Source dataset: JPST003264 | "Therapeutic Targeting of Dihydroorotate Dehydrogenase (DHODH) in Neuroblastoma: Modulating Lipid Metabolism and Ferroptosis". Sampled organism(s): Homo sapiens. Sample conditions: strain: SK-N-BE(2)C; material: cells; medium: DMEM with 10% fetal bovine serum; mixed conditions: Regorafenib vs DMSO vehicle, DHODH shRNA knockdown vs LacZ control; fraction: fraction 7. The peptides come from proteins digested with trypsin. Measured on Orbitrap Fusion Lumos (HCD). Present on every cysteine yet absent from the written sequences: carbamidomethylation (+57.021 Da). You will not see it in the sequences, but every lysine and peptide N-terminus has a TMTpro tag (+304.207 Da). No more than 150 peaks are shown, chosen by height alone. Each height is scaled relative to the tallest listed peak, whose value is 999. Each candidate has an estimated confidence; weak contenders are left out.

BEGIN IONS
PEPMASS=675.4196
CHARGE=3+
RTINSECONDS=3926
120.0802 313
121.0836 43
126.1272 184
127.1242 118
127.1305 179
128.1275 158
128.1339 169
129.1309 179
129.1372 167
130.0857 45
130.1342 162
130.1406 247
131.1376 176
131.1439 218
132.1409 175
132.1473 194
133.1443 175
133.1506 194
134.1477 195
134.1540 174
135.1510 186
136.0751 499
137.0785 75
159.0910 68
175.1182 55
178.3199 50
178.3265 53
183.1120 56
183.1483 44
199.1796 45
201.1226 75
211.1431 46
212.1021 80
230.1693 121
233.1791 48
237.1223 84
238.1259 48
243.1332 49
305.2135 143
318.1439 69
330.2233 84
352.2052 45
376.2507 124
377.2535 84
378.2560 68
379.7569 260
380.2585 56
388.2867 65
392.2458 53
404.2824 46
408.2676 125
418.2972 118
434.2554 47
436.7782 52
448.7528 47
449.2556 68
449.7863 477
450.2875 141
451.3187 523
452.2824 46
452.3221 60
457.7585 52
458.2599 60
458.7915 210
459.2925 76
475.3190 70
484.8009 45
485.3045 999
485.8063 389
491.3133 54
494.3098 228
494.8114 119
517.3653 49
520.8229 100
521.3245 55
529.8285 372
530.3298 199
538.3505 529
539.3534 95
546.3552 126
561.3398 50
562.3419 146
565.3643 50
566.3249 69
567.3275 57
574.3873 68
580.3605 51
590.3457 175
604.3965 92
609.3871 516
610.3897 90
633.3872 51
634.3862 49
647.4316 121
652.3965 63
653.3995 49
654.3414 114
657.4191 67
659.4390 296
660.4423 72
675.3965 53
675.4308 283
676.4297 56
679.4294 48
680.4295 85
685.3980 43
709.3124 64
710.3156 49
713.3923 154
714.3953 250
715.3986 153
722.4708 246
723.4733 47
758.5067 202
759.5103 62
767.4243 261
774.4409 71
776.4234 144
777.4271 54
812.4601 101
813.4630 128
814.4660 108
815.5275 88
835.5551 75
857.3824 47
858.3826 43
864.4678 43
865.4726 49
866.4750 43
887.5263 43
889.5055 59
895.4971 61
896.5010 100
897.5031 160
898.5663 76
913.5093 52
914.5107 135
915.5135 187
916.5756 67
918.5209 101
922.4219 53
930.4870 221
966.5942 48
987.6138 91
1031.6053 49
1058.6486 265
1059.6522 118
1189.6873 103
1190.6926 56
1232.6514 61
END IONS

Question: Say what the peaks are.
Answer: 451.3187 [y1 +K] | 538.3505 [y2 +S] | 609.3871 [y3 +A] | 722.4708 [y4 +L] | 835.5551 [y5 +L] | 966.5942 [y6 +M] | 418.2972 [b1 +L] | 546.3552 [b2 +Q] | 659.4390 [b3 +L] | 758.5067 [b4 +V] | 815.5275 [b5 +G] | 916.5756 [b6 +T] | 987.6138 [b7 +A] | 1058.6486 [b8 +A] | 1189.6873 [b9 +M] | 898.5663 [b6-H2O] | 305.2135 [intact tag] | 126.1272 [reporter ion] | 127.1242 [reporter ion] | 127.1305 [reporter ion] | 128.1275 [reporter ion] | 128.1339 [reporter ion] | 129.1309 [reporter ion] | 129.1372 [reporter ion] | 130.1342 [reporter ion] | 130.1406 [reporter ion] | 131.1376 [reporter ion] | 131.1439 [reporter ion] | 132.1409 [reporter ion] | 132.1473 [reporter ion] | 133.1443 [reporter ion] | 133.1506 [reporter ion] | 134.1477 [reporter ion] | 134.1540 [reporter ion] | 135.1510 [reporter ion] | 452.3221 [y1 13C] | 539.3534 [y2 13C] | 610.3897 [y3 13C] | 660.4423 [b3 13C] | 723.4733 [y4 13C] | 759.5103 [b4 13C] | 1059.6522 [b8 13C] | 1190.6926 [b9 13C]

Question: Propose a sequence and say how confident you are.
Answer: LQLVGTAAMLLASK
Probability correct: 99%
Alternative assignments: none close

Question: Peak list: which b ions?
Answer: b1, b2, b3, b4, b5, b6, b7, b8 and b9.

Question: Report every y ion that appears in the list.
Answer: y1, y2, y3, y4, y5 and y6.